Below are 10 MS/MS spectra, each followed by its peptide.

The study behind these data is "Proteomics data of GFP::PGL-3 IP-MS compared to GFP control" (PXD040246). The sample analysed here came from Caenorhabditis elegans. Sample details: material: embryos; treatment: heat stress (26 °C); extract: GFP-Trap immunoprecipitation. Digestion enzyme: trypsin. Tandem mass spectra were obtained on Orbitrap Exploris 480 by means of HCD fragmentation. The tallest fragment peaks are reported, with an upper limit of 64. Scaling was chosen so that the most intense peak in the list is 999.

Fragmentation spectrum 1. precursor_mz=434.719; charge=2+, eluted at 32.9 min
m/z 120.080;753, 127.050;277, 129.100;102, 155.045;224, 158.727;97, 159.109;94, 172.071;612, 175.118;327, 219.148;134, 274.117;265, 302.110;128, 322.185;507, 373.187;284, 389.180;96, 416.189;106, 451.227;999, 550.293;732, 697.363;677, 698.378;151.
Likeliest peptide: GNFVEFR, very high
Chemical formula: C40H57N11O11
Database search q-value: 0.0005
Protein match: Probable phosphomannomutase (F52B11.2, Q9XUE6)
Assignments:
y1 +R	175.118
y2 +F	322.185
y3 +E	451.227
y4 +V	550.293
y5 +F	697.363
b2 +GN	172.071
b2-17	155.045
b3-17	302.110
Imm-F	120.080

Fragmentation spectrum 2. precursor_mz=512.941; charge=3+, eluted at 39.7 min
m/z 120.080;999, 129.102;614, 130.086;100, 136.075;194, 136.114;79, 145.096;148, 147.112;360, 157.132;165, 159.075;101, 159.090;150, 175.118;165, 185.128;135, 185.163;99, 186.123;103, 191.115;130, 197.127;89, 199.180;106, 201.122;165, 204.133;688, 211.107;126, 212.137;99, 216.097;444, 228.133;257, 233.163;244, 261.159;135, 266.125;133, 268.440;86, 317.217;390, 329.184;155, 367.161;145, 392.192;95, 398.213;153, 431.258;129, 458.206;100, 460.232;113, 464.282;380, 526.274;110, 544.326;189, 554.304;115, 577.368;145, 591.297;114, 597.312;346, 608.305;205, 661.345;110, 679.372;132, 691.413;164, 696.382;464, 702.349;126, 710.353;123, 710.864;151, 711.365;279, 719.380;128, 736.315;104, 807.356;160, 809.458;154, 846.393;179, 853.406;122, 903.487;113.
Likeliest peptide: VQM(+15.99)KDDLNLFIGK, very high
Chemical formula: C68H113N17O21S
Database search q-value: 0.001
Protein match: Zinc finger CCCH domain-containing protein 14 (sut-2, Q95XU6)
Assignments:
y1 +K	147.112
y2 +G	204.133
y3 +I	317.217
y4 +F	464.282
y5 +L	577.368
y6 +N	691.413
b2 +VQ	228.133
b6^2	367.161
b7 +L	846.393
y1-18	129.102
y1-17	130.086
y2-18	186.123
y12-17^2	710.864
b2-17	211.107
Imm-F	120.080

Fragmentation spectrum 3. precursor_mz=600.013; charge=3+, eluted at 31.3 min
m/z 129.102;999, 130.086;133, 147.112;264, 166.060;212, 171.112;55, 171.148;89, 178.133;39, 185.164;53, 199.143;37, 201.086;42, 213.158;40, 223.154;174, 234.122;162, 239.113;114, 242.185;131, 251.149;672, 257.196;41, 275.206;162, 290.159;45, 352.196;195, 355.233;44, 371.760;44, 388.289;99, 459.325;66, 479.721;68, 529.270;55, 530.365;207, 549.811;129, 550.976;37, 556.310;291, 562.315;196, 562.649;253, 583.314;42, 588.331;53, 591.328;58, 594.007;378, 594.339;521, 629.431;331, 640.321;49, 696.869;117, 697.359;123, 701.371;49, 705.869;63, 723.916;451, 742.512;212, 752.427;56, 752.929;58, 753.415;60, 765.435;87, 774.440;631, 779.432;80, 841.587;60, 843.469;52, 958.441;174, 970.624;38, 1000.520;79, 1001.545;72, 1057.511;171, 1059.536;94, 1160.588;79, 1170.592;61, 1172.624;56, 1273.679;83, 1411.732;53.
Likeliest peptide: LHTPLRFESTVELKK, high
Chemical formula: C82H136N22O23
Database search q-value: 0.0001
Assignments:
y1 +K	147.112
y2 +K	275.206
y3 +L	388.289
y12^2	723.916
y13^2 +T	774.440
y14^3 +H	562.315
b2 +LH	251.149
b3 +T	352.196
b12^2	705.869
y1-18	129.102
y1-17	130.086
y2-18	257.196
y13-18^2	765.435
b12-18^2	696.869
b12-17^2	697.359
a2	223.154
p-18^3	594.007
p-17^3	594.339
internal HT	239.113
internal LK	242.185
y14^3 isotope	562.649

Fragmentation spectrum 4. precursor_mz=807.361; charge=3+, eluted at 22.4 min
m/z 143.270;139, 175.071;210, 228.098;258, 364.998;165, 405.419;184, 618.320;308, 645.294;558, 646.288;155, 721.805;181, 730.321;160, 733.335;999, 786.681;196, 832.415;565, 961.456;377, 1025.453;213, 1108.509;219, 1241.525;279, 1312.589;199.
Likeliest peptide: SSAENRPPGETDAM(+15.99)EVDSNELR, high
Chemical formula: C95H154N30O42S
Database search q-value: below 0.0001
Protein match: Abnormal embryogenesis protein 30 (emb-30, P34441)
Assignments:
y5	618.320
y6 +D	733.335
y7 +V	832.415
y8 +E	961.456
y9 +M(+15.99)	1108.509
b2 +SS	175.071
b6	645.294
b10	1025.453
b12 +TD	1241.525
b13 +A	1312.589
b14^2 +M(+15.99)	730.321
b3-18	228.098
b14-17^2	721.805

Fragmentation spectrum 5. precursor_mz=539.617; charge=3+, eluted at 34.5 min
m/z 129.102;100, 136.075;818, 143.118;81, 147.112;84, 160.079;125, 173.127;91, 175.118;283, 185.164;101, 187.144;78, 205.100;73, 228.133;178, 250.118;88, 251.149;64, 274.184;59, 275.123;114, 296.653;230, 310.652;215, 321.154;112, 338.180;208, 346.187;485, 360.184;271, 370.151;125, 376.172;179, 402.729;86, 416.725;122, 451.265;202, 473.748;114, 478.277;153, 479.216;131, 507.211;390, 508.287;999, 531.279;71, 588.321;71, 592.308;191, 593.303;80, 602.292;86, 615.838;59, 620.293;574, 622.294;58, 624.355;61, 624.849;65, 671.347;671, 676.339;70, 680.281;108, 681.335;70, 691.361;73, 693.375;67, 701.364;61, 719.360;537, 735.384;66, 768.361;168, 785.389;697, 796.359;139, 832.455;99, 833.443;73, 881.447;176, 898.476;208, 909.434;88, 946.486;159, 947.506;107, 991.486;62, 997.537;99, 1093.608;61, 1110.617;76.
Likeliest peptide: MTHHLVLNYGLYR, very high
Chemical formula: C74H113N21O18S
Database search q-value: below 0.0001
Protein match: Histone deacetylase 1 (hda-1, O17695)
Assignments:
y1 +R	175.118
y2 +Y	338.180
y3 +L	451.265
y4 +G	508.287
y5 +Y	671.347
y6 +N	785.389
y7 +L	898.476
y8 +V	997.537
y9 +L	1110.617
y10^2 +H	624.355
b3 +MTH	370.151
b4 +H	507.211
b5 +L	620.293
b5^2	310.652
b6 +V	719.360
b6^2	360.184
b7 +L	832.455
b7^2	416.725
b8 +N	946.486
b8^2	473.748
y2-17	321.154
y6-17	768.361
y7-17	881.447
y9-17	1093.608
y10-17^2	615.838
b5-18	602.292
b6-18	701.364
a2	205.100
a4	479.216
internal LN	228.133
internal HL	251.149
internal HH	275.123
internal THH	376.172
Imm-Y	136.075

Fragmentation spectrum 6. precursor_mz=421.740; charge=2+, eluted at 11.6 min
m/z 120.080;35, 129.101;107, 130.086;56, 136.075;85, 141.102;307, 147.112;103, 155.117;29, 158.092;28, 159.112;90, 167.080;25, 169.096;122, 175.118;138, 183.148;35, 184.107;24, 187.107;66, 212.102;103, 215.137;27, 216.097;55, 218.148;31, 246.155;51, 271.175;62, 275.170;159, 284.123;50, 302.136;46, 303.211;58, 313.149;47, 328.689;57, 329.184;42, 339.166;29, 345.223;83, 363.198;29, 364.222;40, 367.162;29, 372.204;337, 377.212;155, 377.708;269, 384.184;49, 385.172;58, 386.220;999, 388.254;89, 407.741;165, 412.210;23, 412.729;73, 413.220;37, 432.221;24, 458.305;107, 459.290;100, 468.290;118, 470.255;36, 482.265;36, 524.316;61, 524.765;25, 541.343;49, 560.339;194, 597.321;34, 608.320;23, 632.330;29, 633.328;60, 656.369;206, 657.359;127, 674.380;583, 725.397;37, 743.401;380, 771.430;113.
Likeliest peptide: APNTAIGAK, very high
Chemical formula: C36H63N11O12
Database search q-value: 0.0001
Protein match: Proteasome activator complex subunit 4 (C14C10.5, Q17971)
Assignments:
y1 +K	147.112
y2 +A	218.148
y3 +G	275.170
y4 +I	388.254
y5 +A	459.290
y6 +T	560.339
y7 +N	674.380
y8 +P	771.430
y8^2	386.220
b2 +AP	169.096
b4 +NT	384.184
y1-18	129.101
y1-17	130.086
y7-18	656.369
y7-17	657.359
y7-18^2	328.689
y7-17^2	329.184
y8-18^2	377.212
y8-17^2	377.708
b4-17	367.162
a2	141.102
p-18^2	412.729
p-17^2	413.220
internal PN-28	184.107
internal PN	212.102
internal NT	216.097
internal PNT	313.149

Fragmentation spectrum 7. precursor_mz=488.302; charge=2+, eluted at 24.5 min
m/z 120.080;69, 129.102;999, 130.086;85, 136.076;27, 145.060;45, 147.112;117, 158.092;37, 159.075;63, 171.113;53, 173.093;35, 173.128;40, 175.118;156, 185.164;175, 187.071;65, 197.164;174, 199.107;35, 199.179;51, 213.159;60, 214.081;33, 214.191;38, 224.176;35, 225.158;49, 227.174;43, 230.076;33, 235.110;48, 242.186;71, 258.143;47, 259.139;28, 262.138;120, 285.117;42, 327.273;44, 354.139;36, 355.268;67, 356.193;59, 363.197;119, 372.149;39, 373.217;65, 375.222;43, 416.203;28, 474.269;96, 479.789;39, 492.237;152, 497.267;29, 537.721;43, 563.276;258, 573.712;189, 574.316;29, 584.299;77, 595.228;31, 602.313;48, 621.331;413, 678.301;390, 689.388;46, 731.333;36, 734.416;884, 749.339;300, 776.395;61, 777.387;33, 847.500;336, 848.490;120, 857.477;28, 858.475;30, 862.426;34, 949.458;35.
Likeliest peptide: KIIFTPTR, very high
Chemical formula: C46H78N12O11
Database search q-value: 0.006
Protein match: RNA-directed RNA polymerase (ego-1, G5EBQ3)
Assignments:
y1 +R	175.118
y3 +PT	373.217
y4 +T	474.269
y5 +F	621.331
y6 +I	734.416
y7 +I	847.500
b2 +KI	242.186
b3 +I	355.268
y1-17	158.092
y2-17	259.139
y3-17	356.193
b2-18	224.176
b2-17	225.158
a2	214.191
a3	327.273
p-17^2	479.789
Imm-F	120.080

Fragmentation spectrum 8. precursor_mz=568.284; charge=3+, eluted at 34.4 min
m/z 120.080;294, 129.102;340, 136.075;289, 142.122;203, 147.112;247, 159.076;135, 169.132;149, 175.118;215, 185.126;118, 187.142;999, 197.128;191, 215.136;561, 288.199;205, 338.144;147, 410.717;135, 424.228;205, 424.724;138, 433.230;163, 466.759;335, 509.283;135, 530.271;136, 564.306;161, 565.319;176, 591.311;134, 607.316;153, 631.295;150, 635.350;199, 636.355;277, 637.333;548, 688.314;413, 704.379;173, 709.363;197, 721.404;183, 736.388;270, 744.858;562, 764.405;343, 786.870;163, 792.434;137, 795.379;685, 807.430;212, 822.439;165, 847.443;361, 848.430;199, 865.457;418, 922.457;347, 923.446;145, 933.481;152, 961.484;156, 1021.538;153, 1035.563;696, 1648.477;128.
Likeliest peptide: ITLNDSHDAVGYELR, very high
Chemical formula: C73H115N21O26
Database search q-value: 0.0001
Protein match: Protein kinase domain-containing protein (mtk-1, Q960A2)
Assignments:
y1 +R	175.118
y2 +L	288.199
y5 +GYE	637.333
y6 +V	736.388
y7 +A	807.430
y8 +D	922.457
y9^2 +H	530.271
y11^2 +DS	631.295
y12^2 +N	688.314
y13^2 +L	744.858
y14^2 +T	795.379
b2 +IT	215.136
y14-17^2	786.870
b2-18	197.128
a2	187.142
Imm-Y	136.075

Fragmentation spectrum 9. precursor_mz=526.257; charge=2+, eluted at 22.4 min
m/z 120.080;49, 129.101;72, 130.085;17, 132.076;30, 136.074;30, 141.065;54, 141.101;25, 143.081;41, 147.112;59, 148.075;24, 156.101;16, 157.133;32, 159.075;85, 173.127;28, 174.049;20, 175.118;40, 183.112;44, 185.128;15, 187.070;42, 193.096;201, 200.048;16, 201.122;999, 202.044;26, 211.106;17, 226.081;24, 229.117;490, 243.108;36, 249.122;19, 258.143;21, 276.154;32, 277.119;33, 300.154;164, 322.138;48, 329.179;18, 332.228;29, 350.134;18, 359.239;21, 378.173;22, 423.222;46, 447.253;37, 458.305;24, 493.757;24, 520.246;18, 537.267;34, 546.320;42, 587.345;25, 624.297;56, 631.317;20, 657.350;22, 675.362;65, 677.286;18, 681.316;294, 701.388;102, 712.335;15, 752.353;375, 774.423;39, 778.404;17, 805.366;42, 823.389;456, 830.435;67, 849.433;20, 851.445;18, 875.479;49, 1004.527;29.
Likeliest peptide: DLAAGSNFEK, very high
Chemical formula: C45H70N12O17
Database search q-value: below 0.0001
Protein match: Transcription termination factor 2 (CELE_F54E12.2, G5EEW5)
Assignments:
y1 +K	147.112
y2 +E	276.154
y3 +F	423.222
y4 +N	537.267
y5 +S	624.297
y6 +G	681.316
y7 +A	752.353
y8 +A	823.389
b2 +DL	229.117
b3 +A	300.154
y1-18	129.101
y1-17	130.085
y2-18	258.143
b2-18	211.106
a2	201.122
internal AA	143.081
internal LA-28	157.133
internal LA	185.128
internal FE-28	249.122
internal FE	277.119
Imm-F	120.080

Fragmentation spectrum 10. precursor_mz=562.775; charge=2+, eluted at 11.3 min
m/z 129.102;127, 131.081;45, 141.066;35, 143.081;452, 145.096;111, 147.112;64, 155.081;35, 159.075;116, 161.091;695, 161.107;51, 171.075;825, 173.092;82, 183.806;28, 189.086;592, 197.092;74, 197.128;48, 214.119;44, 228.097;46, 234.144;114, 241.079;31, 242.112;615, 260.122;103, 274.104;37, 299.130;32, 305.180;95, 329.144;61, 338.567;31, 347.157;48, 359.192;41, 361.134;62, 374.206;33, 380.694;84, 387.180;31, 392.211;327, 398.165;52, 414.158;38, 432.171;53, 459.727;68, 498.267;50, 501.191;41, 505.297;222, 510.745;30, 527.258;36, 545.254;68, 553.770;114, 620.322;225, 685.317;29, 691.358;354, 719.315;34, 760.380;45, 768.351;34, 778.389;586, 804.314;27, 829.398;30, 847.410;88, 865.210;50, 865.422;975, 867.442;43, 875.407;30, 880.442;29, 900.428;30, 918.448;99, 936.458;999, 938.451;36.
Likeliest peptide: STASSADISASK, very high
Chemical formula: C44H77N13O21
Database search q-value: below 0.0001
Protein match: Dicer-related helicase (drh-1, G5EDI8)
Assignments:
y1 +K	147.112
y2 +S	234.144
y3 +A	305.180
y4 +S	392.211
y5 +I	505.297
y6 +D	620.322
y7 +A	691.358
y8 +S	778.389
y9 +S	865.422
y10 +A	936.458
b2 +ST	189.086
b3 +A	260.122
b4 +S	347.157
y1-18	129.102
y8-18	760.380
y8-18^2	380.694
y9-18	847.410
y10-18	918.448
y10-18^2	459.727
y11-17^2	510.745
b2-18	171.075
b3-18	242.112
b4-18	329.144
a2	161.091
p-18^2	553.770
internal AS-28	131.081
internal AS-18	141.066
internal TA-28	145.096
internal TA-18	155.081
internal AS	159.075
internal TA	173.092
internal SAD	274.104
internal ISAS	359.192
internal SSAD	361.134